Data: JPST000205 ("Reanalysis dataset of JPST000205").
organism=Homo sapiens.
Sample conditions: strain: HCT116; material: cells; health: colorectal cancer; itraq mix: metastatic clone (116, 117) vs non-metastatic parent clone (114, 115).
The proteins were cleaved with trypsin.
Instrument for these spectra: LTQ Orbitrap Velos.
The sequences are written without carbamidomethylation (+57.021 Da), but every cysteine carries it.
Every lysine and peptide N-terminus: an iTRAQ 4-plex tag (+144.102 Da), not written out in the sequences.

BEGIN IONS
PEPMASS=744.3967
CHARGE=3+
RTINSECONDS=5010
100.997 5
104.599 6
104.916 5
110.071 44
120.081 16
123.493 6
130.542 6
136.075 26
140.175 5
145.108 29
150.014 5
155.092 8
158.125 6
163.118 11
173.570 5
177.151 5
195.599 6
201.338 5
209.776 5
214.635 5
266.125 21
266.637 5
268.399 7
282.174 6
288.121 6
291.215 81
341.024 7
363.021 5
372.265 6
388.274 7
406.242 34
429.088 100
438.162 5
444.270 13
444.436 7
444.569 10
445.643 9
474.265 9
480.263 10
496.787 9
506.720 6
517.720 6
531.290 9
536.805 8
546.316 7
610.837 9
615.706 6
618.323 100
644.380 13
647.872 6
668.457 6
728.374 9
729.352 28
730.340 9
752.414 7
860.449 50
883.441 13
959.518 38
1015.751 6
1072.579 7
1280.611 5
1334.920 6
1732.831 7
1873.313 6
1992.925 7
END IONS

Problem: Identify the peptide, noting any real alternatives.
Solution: VTEGLTDVILYHQPDDK, 0.99

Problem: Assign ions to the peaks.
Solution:
- y1, 291.22
- y2, 406.24
- y4, 618.32
- y6, 883.44
- b3, 474.27
- b4, 531.29
- b5, 644.38
- b7, 860.45
- b8, 959.52
- y5-H2O, 728.37
- y5-NH3, 729.35
- int. HQ, 266.13
- int. TEG, 288.12
- imm. H, 110.07
- imm. Y, 136.08
- tag ion, 145.11

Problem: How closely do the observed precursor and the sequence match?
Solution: Calculation gives m/z 744.3981, hence an error of -1.9 ppm.

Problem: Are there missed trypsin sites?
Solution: It has none.

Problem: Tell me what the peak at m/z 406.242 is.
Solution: The signal at m/z 406.242 corresponds to y2, namely the last 2 residues (DK), charge 1+.